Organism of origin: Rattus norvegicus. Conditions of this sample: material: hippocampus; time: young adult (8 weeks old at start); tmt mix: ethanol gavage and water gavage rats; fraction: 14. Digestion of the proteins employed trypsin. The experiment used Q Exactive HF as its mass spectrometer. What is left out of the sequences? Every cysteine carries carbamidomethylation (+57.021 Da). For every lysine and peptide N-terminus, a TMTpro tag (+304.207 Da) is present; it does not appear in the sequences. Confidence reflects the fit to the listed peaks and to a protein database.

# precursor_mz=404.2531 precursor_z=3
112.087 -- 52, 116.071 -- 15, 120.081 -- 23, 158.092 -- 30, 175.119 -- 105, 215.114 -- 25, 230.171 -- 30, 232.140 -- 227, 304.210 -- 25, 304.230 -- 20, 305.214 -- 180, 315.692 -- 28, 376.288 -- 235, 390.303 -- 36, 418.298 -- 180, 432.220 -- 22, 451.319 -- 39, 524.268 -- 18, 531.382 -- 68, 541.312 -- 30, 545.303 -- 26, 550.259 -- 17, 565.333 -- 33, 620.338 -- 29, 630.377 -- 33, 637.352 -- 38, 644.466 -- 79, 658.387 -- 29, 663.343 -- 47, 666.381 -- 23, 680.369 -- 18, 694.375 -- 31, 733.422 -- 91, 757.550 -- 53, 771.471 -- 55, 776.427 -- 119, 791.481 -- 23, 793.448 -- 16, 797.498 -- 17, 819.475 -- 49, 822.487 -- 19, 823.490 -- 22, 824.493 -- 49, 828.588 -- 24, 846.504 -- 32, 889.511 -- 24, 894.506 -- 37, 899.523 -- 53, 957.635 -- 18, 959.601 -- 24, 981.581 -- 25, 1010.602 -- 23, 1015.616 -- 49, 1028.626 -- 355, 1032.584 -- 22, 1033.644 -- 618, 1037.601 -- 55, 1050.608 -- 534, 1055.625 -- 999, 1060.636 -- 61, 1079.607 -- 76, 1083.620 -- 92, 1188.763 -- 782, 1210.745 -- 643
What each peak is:
* 175.12 = y1
* 232.14 = y2
* 680.37 = y6
* 793.45 = y7
* 418.30 = b1
* 531.38 = b2
* 644.47 = b3
* 757.55 = b4
* 828.59 = b5
* 158.09 = y1-NH3
* 215.11 = y2-NH3
* 550.26 = y5-NH3
* 663.34 = y6-NH3
* 776.43 = y7-NH3
* 390.30 = a1
* 1210.75 = p
* 112.09 = R-NH3 immonium
* 305.21 = tag ion
Shortlist: {"IILLAEGR and a sodium ion in place of a proton (+21.982 Da), position not fixed by the fragments": "90%"}
Source protein: Adenosylhomocysteinase (Ahcy, P10760); Protein positions: 336-343; Protein's organism: Rattus norvegicus; Measured neutral mass: 1209.737 Da